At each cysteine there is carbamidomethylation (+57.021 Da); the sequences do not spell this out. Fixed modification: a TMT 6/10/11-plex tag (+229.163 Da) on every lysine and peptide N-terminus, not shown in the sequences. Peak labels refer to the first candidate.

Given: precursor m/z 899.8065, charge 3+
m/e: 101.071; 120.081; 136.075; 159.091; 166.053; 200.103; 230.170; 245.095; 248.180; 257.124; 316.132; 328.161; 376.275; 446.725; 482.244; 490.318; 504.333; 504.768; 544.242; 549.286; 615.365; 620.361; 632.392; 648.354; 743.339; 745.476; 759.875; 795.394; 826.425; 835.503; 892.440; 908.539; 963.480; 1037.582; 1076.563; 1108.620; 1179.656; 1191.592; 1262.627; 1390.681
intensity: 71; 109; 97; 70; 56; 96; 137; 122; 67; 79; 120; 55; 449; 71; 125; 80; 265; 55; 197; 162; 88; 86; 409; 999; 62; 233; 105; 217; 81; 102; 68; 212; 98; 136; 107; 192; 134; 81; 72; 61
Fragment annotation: 376.275 is y1, 504.333 is y2, 632.392 is y3, 745.476 is y4, 908.539 is y5, 1037.582 is y6, 1108.620 is y7, 1179.656 is y8, 549.286 is b3, 648.354 is b4, 892.440 is b6, 963.480 is b7, 1076.563 is b8, 1191.592 is b9, 1262.627 is b10, 1390.681 is b11, 615.365 is y3-NH3, 620.361 is a4, 200.103 is int AQ, 245.095 is int PM[Oxidation], 257.124 is int QQ, 316.132 is int PM[Oxidation]A, 328.161 is int AQQ, 544.242 is int PM[Oxidation]ALD, 101.071 is Imm-Q, 120.081 is Imm-F, 136.075 is Imm-Y, 230.170 is tag ion
Putative IDs:
1. DGFVPM[Oxidation]ALDAQQAAEYIQQK: high
Theoretical neutral mass: 2696.3885 Da
Precursor mass error: +3.4 ppm
Matched intensity: 82%
Bond coverage: 16 of 19
From protein: Tripartite tricarboxylate transporter substrate binding protein (DQK91_02530, A0A6P1ZLY3)
Organism: Oceanidesulfovibrio marinus
Order not shown by the fragments: D1-F3, P5-M6

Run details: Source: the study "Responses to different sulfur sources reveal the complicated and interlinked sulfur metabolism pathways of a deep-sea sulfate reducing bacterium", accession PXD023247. Organism(s): Oceanidesulfovibrio marinus. Experimental condition: run type: fraction series; strain: CS1; material: cells. Enzyme: trypsin. Run on Q Exactive Plus, fragmented with HCD.